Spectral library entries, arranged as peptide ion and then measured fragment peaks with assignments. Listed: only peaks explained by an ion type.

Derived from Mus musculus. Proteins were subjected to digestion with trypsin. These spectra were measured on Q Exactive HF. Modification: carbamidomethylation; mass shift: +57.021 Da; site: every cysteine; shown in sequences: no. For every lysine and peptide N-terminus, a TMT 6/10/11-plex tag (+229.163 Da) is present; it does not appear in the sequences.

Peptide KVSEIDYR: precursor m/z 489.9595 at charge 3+
x=902.570 y=1 "b(4)"
x=881.440 y=3 "y(7)"
x=874.578 y=1 "a(4)"
x=782.367 y=1 "y(6)"
x=587.429 y=1 "b(1)"
x=566.297 y=1 "y(4)"
x=565.846 y=16 "b(6)(2+)"
x=508.333 y=4 "b(5)(2+)"
x=451.790 y=21 "b(4)(2+)"
x=387.270 y=6 "b(3)(2+)"
x=378.263 y=1 "b(3)-18(2+)"
x=338.182 y=100 "y(2)"
x=321.156 y=13 "y(2)-17"
x=320.172 y=3 "y(2)-18"
x=294.218 y=6 "b(1)(2+)"
x=230.171 y=20 "cleaved tag"
x=217.082 y=1 "internal-SE"
x=175.119 y=30 "y(1)"
x=158.093 y=12 "y(1)-17"
x=136.076 y=25 "immonium Y"
x=112.087 y=5 "immonium R-17"
Conf.: very strong, 99%

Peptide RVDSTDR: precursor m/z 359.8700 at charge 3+
x=692.321 y=7 "y(6)"
x=670.372 y=4 "b(4)-17"
x=593.254 y=14 "y(5)"
x=583.341 y=16 "b(3)-17"
x=575.243 y=3 "y(5)-18"
x=478.226 y=37 "y(4)"
x=468.314 y=10 "b(2)-17"
x=452.243 y=8 "b(6)(2+)"
x=391.194 y=14 "y(3)"
x=344.203 y=4 "b(4)(2+)"
x=300.687 y=45 "b(3)(2+)"
x=290.146 y=15 "y(2)"
x=273.120 y=12 "y(2)-17"
x=230.170 y=22 "cleaved tag"
x=193.640 y=21 "b(1)(2+)"
x=189.087 y=4 "internal-ST"
x=175.119 y=100 "y(1)"
x=171.077 y=4 "internal-ST-18"
x=161.092 y=3 "internal-ST-28"
x=158.093 y=22 "y(1)-17"
x=157.109 y=4 "y(1)-18"
x=112.087 y=21 "immonium R-17"
Conf.: strong, 90%

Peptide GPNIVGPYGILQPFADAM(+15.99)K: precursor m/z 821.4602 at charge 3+
x=1084.603 y=34 "b(9)"
x=1027.580 y=9 "b(8)"
x=1024.536 y=8 "y(7)"
x=999.585 y=6 "a(8)"
x=960.537 y=36 "y(7)-64"
x=863.482 y=8 "y(6)-64"
x=767.463 y=63 "b(6)"
x=716.415 y=14 "y(5)-64"
x=710.441 y=65 "b(5)"
x=709.375 y=6 "y(4)"
x=682.446 y=11 "a(5)"
x=645.378 y=19 "y(4)-64"
x=611.373 y=64 "b(4)"
x=594.349 y=11 "y(3)"
x=583.377 y=40 "a(4)"
x=530.351 y=36 "y(3)-64"
x=498.288 y=29 "b(3)"
x=459.313 y=17 "y(2)-64"
x=376.276 y=49 "y(1)"
x=375.167 y=9 "internal-GPYG"
x=318.145 y=20 "internal-GPY"
x=287.192 y=9 "b(1)"
x=230.171 y=100 "cleaved tag"
x=136.076 y=9 "immonium Y"
x=120.081 y=65 "immonium F"
x=101.072 y=19 "immonium Q"
Conf.: very strong, 99%

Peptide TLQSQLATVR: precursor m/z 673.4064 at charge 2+
x=1015.590 y=3 "y(9)"
x=971.578 y=3 "b(7)"
x=900.537 y=4 "b(6)"
x=787.452 y=11 "b(5)"
x=659.394 y=4 "b(4)"
x=572.362 y=9 "b(3)"
x=444.302 y=7 "b(2)"
x=331.219 y=8 "b(1)"
x=303.223 y=5 "a(1)"
x=230.170 y=100 "cleaved tag"
x=175.119 y=29 "y(1)"
x=158.093 y=8 "y(1)-17"
x=112.087 y=5 "immonium R-17"
x=101.072 y=12 "immonium Q"
Conf.: very strong, 99%

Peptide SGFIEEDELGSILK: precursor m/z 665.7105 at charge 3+
x=1375.661 y=6 "b(11)-18"
x=1249.618 y=2 "b(9)"
x=1136.533 y=32 "b(8)"
x=1118.521 y=3 "b(8)-18"
x=1108.538 y=9 "a(8)"
x=1007.490 y=52 "b(7)"
x=989.477 y=4 "b(7)-18"
x=892.462 y=18 "b(6)"
x=864.470 y=5 "a(6)"
x=859.582 y=4 "y(6)"
x=763.420 y=46 "b(5)"
x=746.499 y=31 "y(5)"
x=735.426 y=7 "a(5)"
x=728.487 y=4 "y(5)-18"
x=689.478 y=12 "y(4)"
x=634.377 y=57 "b(4)"
x=606.383 y=12 "a(4)"
x=602.445 y=14 "y(3)"
x=521.293 y=61 "b(3)"
x=493.298 y=16 "a(3)"
x=489.361 y=100 "y(2)"
x=376.276 y=73 "y(1)"
x=374.224 y=9 "b(2)"
x=374.120 y=6 "internal-EED"
x=356.109 y=10 "internal-EED-18"
x=317.202 y=6 "b(1)"
x=259.093 y=5 "internal-EE"
x=258.145 y=4 "internal-LGS"
x=245.077 y=22 "internal-ED"
x=243.134 y=4 "internal-IE"
x=241.082 y=10 "internal-EE-18"
x=240.135 y=7 "internal-LGS-18"
x=230.170 y=38 "cleaved tag"
x=227.067 y=11 "internal-ED-18"
x=225.124 y=3 "internal-IE-18"
x=217.082 y=4 "internal-ED-28"
x=215.140 y=3 "internal-IE-28"
x=171.113 y=2 "internal-LG"
x=145.061 y=2 "internal-GS"
x=120.081 y=12 "immonium F"
x=102.056 y=34 "immonium E"
Conf.: very strong, 99%

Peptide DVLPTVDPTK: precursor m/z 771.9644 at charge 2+
x=986.573 y=10 "y(7)"
x=969.547 y=13 "b(7)"
x=755.458 y=5 "b(5)"
x=737.442 y=4 "b(5)-18"
x=689.406 y=8 "y(4)"
x=574.377 y=100 "y(3)"
x=557.351 y=44 "b(3)"
x=556.368 y=3 "y(3)-18"
x=529.356 y=13 "a(3)"
x=477.324 y=8 "y(2)"
x=444.266 y=70 "b(2)"
x=416.272 y=31 "a(2)"
x=413.204 y=7 "internal-PTVD"
x=376.276 y=49 "y(1)"
x=345.197 y=71 "b(1)"
x=230.171 y=88 "cleaved tag"
x=199.108 y=5 "internal-PT"
x=181.098 y=7 "internal-PT-18"
x=171.113 y=4 "internal-PT-28"
Conf.: very strong, 99%